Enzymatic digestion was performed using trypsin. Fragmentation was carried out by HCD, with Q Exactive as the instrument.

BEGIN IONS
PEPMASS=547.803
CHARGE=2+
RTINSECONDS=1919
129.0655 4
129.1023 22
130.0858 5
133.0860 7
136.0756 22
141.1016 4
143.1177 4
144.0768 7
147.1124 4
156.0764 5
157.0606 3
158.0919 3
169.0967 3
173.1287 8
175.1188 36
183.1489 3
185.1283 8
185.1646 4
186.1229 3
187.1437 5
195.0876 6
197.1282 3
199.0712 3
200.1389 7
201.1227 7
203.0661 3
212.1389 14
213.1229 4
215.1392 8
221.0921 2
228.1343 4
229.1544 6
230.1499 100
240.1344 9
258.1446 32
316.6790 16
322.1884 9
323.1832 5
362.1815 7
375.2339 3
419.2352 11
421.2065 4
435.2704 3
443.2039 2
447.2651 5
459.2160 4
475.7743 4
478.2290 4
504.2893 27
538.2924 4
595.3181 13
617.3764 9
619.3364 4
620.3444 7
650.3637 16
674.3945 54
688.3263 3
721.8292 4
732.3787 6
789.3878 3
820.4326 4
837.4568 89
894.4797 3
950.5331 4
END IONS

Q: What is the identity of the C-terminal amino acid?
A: Arginine, symbol R.

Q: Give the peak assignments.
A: 136.0756 -> Y immonium, 158.0919 -> y1-NH3, 175.1188 -> y1, 221.0921 -> internal YG, 228.1343 -> internal GLG, 230.1499 -> a2, 240.1344 -> b2-H2O, 258.1446 -> b2, 419.2352 -> y8 2+, 421.2065 -> b3, 447.2651 -> y4, 475.7743 -> y9 2+, 478.2290 -> b4, 504.2893 -> y5, 617.3764 -> y6, 674.3945 -> y7, 820.4326 -> y8-NH3, 837.4568 -> y8, 950.5331 -> y9

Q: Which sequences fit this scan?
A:
- [+57.0215]-SLYGLGGSKR, probability 85%

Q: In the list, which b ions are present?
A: b2, b3 and b4.

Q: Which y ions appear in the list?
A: y1, y4, y5, y6, y7, y8 and y9.

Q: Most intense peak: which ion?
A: You are looking at a2 at m/z 230.1499, which corresponds to the first 2 residues (SL), charge 1+, minus CO.